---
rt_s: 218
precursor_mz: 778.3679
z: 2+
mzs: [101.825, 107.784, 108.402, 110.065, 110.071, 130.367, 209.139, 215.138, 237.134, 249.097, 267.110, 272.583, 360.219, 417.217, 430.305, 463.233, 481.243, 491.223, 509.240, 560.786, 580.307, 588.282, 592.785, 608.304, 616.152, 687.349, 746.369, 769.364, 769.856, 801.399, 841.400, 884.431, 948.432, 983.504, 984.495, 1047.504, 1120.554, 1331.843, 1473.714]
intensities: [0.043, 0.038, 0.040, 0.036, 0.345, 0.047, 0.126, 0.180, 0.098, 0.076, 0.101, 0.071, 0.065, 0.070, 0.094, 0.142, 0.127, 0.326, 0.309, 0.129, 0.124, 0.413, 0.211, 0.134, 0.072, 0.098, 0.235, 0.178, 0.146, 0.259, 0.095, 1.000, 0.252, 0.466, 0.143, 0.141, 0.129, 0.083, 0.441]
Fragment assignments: {"y_3": 417.217, "y_5": 588.282, "y_6": 687.349, "y_7": 801.399, "y_8": 948.432, "y_9": 1047.504, "y_10^2": 592.785, "b_4": 509.240, "b_5": 608.304, "y_8-CH4SO": 884.431, "y_9-CH4SO": 983.504, "y_10-CH4SO": 1120.554, "y_10-CH4SO^2": 560.786, "b_4-H2O": 491.223, "a_2": 215.138, "a_4": 481.243, "a_5": 580.307, "precursor-CH4SO^2": 746.369, "precursor-H2O^2": 769.364, "precursor-NH3^2": 769.856, "int. HV-CO": 209.139, "int. HV": 237.134, "int. EH-H2O": 249.097, "int. EH": 267.110, "imm. H": 110.071}
Peptide call: EIEHVM(ox)NVGNQNR
Probability correct: 99%
Mods: oxidation on M6
Theoretical neutral mass: 1554.7209 Da
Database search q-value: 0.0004
Measured neutral mass: 1554.721 Da
Stretches of unproven order: E1-E3, G9-N10, Q11-R13

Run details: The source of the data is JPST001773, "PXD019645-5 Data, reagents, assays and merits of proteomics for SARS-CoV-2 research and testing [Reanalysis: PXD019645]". Digestion enzyme: trypsin. MS/MS acquired on Orbitrap Fusion Lumos.